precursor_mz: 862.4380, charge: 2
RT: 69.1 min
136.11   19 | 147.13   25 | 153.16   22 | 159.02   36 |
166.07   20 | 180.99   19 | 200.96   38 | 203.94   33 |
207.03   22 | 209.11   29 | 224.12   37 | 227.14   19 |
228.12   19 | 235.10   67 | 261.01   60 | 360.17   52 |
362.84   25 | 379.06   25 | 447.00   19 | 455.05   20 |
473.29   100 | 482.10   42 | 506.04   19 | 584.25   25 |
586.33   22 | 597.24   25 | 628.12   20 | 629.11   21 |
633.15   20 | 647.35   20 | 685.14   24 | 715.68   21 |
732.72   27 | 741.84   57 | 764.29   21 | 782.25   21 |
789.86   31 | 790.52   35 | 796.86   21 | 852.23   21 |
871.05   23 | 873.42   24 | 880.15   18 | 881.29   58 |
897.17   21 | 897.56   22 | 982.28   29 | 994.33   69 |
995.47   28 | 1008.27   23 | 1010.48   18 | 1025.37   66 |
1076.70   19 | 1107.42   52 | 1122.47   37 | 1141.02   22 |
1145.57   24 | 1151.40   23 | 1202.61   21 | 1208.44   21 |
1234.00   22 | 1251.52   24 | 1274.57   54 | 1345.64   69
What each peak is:
147.13  y1+
203.94  y2+
261.01  y3+
360.17  y4+
473.29  y5+
586.33  y6+
1145.57  y11+
1274.57  y12+
1345.64  y13+
741.84  y14++
790.52  y15++
379.06  b3+
1025.37  b9+
1251.52  b11+
224.12  b2-H2O+
ID: (+43.01)-TPHAEDMAELIIVGGK
Posterior probability: 0.85
Competing matches: something else (0.15)
Modified residues: carbamylation on the N-terminus
Formula: C74H122N20O25S
Monoisotopic mass: 1722.8611 Da
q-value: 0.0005
Measured neutral mass: 1722.861 Da
Residues the ladder does not order: D6-E9

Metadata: Peptides were generated by digestion with trypsin. Fragmentation: HCD. MS2 resolution: low (0.5 m/z tolerance).